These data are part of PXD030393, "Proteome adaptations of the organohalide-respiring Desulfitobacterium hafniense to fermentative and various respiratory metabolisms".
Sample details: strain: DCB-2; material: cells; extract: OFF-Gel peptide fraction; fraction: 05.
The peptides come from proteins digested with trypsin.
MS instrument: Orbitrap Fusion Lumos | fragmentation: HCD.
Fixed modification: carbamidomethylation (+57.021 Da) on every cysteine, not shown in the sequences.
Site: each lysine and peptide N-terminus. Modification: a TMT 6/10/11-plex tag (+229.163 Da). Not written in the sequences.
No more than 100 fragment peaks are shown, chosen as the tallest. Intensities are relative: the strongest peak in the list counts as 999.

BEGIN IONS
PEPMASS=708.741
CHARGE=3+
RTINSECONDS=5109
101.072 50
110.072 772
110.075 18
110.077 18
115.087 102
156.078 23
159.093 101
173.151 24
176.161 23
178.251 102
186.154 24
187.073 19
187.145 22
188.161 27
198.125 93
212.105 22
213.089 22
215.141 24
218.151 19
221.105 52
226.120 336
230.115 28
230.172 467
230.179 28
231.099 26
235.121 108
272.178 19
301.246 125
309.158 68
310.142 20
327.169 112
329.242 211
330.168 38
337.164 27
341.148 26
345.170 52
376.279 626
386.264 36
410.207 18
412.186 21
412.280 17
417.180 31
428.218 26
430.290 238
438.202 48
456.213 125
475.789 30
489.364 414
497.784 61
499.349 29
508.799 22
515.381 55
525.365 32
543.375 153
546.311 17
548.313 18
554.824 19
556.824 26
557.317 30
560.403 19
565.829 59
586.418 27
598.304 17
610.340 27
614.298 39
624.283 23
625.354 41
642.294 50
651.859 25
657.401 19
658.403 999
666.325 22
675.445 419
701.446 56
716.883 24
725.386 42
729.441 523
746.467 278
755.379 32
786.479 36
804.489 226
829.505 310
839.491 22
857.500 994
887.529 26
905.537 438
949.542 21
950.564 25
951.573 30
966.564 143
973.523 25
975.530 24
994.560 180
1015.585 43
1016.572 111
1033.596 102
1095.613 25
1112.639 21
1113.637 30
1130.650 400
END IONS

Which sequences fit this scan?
{"VTIDAQHPQTEWIK": "almost certain"}

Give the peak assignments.
376.279 → y1+
489.364 → y2+
675.445 → y3+
804.489 → y4+
905.537 → y5+
1033.596 → y6+
1130.650 → y7+
565.829 → y7++
329.242 → b1+
430.290 → b2+
543.375 → b3+
658.403 → b4+
729.441 → b5+
857.500 → b6+
994.560 → b7+
497.784 → b7++
546.311 → b8++
610.340 → b9++
725.386 → b11++
786.479 → y4-H2O+
887.529 → y5-H2O+
1015.585 → y6-H2O+
1016.572 → y6-NH3+
1112.639 → y7-H2O+
556.824 → y7-H2O++
557.317 → y7-NH3++
625.354 → y8-H2O++
412.280 → b2-H2O+
525.365 → b3-H2O+
839.491 → b6-H2O+
651.859 → b10-H2O++
301.246 → a1+
515.381 → a3+
701.446 → a5+
829.505 → a6+
966.564 → a7+
187.073 → int DA
187.145 → int TI-CO
198.125 → int PQ-CO
212.105 → int QT-H2O
213.089 → int TE-H2O
215.141 → int TI
226.120 → int PQ
230.115 → int QT
231.099 → int TE
235.121 → int HP
309.158 → int PQT-H2O
327.169 → int PQT
330.168 → int TID
337.164 → int AQH
417.180 → int TEW
428.218 → int IDAQ
456.213 → int PQTE
642.294 → int PQTEW
755.379 → int PQTEWI
101.072 → immonium Q
110.072 → immonium H
159.093 → immonium W
230.172 → tag ion

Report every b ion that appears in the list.
b1, b2, b3, b4, b5, b6, b7, b8, b9 and b11.

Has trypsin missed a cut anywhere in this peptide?
Missed cleavages: none.